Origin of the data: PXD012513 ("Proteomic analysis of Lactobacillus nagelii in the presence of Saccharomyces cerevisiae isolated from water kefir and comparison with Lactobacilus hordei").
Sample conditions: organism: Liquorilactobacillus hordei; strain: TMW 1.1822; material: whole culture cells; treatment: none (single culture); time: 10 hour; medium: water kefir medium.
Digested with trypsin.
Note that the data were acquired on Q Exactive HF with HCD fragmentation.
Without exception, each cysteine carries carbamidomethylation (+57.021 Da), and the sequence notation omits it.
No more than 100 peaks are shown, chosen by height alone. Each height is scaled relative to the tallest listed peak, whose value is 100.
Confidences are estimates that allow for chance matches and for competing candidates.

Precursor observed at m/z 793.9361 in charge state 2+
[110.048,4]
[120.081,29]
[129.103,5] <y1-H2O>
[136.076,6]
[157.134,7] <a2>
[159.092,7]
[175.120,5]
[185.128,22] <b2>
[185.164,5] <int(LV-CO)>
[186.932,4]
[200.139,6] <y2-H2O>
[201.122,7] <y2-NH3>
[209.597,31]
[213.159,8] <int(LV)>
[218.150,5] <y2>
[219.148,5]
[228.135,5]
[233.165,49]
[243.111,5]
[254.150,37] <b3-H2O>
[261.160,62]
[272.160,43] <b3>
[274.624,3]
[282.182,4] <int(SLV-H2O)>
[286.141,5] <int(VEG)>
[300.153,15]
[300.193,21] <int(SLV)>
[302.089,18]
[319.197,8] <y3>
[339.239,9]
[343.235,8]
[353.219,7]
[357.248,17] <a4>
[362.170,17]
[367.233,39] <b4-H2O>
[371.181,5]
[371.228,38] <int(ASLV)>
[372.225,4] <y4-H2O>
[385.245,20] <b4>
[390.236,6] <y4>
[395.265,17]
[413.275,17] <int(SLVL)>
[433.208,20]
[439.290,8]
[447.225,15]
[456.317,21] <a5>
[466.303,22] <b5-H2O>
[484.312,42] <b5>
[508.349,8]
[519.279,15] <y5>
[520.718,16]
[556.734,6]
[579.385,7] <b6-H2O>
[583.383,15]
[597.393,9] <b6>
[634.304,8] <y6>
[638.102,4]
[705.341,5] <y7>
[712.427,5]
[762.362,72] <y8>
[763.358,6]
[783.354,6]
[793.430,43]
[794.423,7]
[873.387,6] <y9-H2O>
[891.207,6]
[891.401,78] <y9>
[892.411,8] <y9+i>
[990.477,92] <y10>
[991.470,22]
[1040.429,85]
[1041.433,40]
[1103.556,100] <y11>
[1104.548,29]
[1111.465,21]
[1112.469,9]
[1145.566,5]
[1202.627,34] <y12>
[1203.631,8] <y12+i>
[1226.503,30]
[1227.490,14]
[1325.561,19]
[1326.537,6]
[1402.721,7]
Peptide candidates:
#1 IASLVLVEGADEATAK | 0.99
Mods: none | Theoretical neutral mass: 1585.8563 Da | Mass error: +0.8 ppm | Cleavages seen: 13 of 15 | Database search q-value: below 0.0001 | Organism: Liquorilactobacillus hordei